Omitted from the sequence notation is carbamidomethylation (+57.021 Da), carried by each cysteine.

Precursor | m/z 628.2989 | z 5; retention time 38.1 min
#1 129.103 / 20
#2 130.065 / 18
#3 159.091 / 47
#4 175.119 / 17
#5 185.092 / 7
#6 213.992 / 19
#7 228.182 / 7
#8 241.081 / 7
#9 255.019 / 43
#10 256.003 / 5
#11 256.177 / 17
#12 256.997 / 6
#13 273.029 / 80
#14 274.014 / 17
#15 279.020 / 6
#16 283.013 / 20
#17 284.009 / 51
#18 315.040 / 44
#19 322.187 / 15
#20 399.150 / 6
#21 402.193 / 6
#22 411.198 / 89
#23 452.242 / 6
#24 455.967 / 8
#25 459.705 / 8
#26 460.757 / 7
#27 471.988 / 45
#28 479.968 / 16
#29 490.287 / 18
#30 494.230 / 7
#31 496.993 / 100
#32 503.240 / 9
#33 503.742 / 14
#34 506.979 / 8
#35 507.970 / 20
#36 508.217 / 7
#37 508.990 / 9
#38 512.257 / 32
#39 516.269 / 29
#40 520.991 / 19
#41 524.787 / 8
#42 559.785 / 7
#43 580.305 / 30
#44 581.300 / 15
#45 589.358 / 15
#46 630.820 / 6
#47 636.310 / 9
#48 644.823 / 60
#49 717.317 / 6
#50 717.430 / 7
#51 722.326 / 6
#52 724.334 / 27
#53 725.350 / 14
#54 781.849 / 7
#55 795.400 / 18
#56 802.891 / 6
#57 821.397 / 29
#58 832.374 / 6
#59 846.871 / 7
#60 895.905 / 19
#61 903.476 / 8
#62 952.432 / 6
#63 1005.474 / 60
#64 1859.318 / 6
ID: RVPHVQGEQQEWEGTEELPSPPDHAER
How sure: 0.99
Modified residues: none | Elemental formula: C134H201N41O47 | Calculated mass: 3136.4599 Da | Mass error: -0.6 ppm | Explained intensity: 42% | Bond coverage: 14 of 26 | Order not shown by the fragments: R1-V2, P3-H4, Q6-E8, E13-E17, P19-S20, P22-D23, H24-E26
Interpreted peaks: 411.198 y7++; 1005.474 y9; 644.823 b11++; 159.091 W immonium; 512.257 y4; 580.305 b10++; 821.397 y7; 516.269 b9++; 724.334 y6; 490.287 b4; 256.177 b2; 175.119 y1; 589.358 b5; 503.240 y9++; 636.310 b11-NH3++; 903.476 b8; 494.230 y9-H2O++; 559.785 y10++; 228.182 a2; 185.092 internal PS; 402.193 y7-H2O++; 832.374 y15++; 452.242 b8++

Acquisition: The biological material was derived from Homo sapiens. Which fragmentation method? HCD.